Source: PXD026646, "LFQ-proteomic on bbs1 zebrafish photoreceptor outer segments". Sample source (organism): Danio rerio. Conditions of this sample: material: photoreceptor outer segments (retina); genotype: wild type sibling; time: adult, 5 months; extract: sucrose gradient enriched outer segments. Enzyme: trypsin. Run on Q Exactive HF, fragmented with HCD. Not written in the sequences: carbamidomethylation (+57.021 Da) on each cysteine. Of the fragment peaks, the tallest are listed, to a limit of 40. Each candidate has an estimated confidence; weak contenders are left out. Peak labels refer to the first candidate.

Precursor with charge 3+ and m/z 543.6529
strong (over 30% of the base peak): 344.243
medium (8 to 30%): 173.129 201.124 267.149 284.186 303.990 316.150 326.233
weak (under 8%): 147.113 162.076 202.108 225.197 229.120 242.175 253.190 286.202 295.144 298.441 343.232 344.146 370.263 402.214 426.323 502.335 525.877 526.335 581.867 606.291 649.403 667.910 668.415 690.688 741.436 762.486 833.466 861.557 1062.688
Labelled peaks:
y_1: 147.113
a_2: 267.149
b_2: 295.144
y_4: 502.335
y_10²⁺: 581.867
y_5: 649.403
y_12²⁺: 667.910
y_12²⁺+i: 668.415
y_13²⁺: 741.436
y_6: 762.486
y_7: 861.557
Assignment: FFATTSIVLFLNKK
Match confidence: 90%
Chemical formula: C80H125N17O19
Precursor mass error: +1.9 ppm
Bond coverage: 8 of 13
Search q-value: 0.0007
Precursor neutral mass: 1627.937 Da
Stretches of unproven order: A3-T4, T5-I7, L11-K13